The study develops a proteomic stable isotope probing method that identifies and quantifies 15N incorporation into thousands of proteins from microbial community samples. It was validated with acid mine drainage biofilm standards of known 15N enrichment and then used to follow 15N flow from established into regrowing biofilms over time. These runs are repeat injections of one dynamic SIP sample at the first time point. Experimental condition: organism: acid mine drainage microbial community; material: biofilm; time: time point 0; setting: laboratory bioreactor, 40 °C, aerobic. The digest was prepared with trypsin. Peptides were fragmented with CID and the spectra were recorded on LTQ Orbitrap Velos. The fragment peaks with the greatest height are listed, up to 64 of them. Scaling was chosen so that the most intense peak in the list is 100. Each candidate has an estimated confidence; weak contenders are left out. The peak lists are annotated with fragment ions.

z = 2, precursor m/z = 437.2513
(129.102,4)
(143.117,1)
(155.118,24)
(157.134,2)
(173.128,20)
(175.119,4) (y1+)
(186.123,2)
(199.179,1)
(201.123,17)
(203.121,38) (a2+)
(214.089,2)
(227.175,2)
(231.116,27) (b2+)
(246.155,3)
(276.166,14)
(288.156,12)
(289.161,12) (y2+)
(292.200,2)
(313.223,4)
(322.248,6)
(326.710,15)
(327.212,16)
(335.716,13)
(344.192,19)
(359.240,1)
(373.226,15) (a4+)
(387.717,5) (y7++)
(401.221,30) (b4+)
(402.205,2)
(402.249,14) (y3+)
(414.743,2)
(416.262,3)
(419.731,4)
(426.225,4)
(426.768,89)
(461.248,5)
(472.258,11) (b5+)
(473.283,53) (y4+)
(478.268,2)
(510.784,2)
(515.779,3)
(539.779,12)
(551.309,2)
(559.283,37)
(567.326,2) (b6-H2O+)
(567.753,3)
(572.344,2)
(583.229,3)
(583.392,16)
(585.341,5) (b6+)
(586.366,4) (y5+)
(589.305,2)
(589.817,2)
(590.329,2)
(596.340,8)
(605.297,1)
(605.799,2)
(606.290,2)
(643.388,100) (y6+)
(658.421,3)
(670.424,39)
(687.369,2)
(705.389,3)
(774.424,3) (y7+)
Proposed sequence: VMGIAINR [0.99]
Monoisotopic mass: 872.4902 Da; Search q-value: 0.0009; Neutral mass: 872.488 Da; Stretches of unproven order: none